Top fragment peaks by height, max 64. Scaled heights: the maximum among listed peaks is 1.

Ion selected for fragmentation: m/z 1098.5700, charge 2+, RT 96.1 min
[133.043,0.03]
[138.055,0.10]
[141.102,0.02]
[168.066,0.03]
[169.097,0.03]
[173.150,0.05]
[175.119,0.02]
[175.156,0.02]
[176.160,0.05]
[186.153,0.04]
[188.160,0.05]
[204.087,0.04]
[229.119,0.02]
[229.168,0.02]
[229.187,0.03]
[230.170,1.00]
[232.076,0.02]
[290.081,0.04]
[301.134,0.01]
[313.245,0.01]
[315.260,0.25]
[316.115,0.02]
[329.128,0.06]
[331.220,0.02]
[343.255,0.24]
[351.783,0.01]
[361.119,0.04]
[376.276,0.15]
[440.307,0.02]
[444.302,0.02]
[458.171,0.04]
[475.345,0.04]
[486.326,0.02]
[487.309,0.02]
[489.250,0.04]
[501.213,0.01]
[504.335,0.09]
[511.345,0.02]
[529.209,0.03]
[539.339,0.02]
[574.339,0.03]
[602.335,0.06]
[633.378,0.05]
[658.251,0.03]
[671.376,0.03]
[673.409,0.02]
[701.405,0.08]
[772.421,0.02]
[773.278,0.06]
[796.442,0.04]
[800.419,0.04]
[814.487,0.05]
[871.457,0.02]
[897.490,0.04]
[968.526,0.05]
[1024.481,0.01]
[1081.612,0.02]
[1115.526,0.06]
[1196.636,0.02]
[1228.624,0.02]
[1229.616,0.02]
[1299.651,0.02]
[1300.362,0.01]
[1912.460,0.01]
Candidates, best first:
1) [+229.1629]-LPAC[+57.0215]EAEDLATYEQK[+229.1629] (confidence 99%)
Modifications: a TMT 6/10/11-plex tag on the N-terminus, carbamidomethylation on C4 and a TMT 6/10/11-plex tag on K15
Calculated mass: 2195.1186 Da
Mass error: +3.1 ppm
Explained intensity: 69%
Backbone bonds with an ion: 14 of 14
Measured neutral mass: 2195.125 Da
Peaks accounted for: 133.043: imm(C(cam)), 230.170: whole tag, 315.260: a1, 316.115: int AED, 329.128: int PAC[+57.0215], 343.255: b1, 361.119: int AC[+57.0215]E, 376.276: y1, 440.307: b2, 458.171: int PAC[+57.0215]E, 486.326: y2-H2O, 487.309: y2-NH3, 504.335: y2, 511.345: b3, 529.209: int PAC[+57.0215]EA, 633.378: y3, 658.251: int PAC[+57.0215]EAE, 671.376: b4, 772.421: a5, 796.442: y4, 800.419: b5, 871.457: b6, 897.490: y5, 968.526: y6, 1081.612: y7, 1115.526: b8, 1196.636: y8, 1299.651: b10

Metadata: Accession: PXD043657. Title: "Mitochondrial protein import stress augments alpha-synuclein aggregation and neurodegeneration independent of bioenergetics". Sample from Mus musculus. Recorded for this sample: material: spinal cord, Triton X-100 insoluble fraction; extract: 0.5% Triton X-100 insoluble fraction. Proteins were proteolysed with trypsin. Mass spectrometer: Orbitrap Fusion Lumos.